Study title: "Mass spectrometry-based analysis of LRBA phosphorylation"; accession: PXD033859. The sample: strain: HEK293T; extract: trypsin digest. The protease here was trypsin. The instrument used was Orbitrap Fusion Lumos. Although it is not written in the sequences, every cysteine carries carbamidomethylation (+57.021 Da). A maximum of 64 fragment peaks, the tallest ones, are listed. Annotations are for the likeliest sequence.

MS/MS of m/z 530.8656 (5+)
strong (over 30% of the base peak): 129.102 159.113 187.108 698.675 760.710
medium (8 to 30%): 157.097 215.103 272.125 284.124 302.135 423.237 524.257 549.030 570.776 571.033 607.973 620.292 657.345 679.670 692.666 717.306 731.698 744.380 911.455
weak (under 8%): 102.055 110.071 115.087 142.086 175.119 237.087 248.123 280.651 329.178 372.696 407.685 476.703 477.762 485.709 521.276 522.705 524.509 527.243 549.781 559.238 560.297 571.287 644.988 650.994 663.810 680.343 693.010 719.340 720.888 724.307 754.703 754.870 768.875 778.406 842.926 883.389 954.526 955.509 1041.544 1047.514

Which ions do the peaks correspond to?
E immonium at 102.055; H immonium at 110.071; a(2)+ at 129.102; b(2)+ at 157.097; int VS-CO at 159.113; y(1)+ at 175.119; int VS at 187.108; int VD at 215.103; b(3)+ at 272.125; y(4)++ at 280.651; int DVS-H2O at 284.124; int DVS at 302.135; y(5)++ at 329.178; y(6)++ at 372.696; y(3)+ at 423.237; y(8)++ at 477.762; y(9)++ at 521.276; y(4)+ at 560.297; y(15)+++ at 607.973; y(5)+ at 657.345; y(17)+++ at 679.670; y(18)+++ at 698.675; y(12)++ at 720.888; y(19)+++ at 731.698; y(6)+ at 744.380; y(20)+++ at 760.710; y(13)++ at 778.406; y(14)++ at 842.926; y(15)++ at 911.455; y(8)+ at 954.526; y(9)+ at 1041.544; y(18)++ at 1047.514

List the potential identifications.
{"GVDVSVGSQHEDRKDSPISPHFTR": "99%"}

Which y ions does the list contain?
y1, y3, y4, y5, y6, y8, y9, y12, y13, y14, y15, y17, y18, y19 and y20.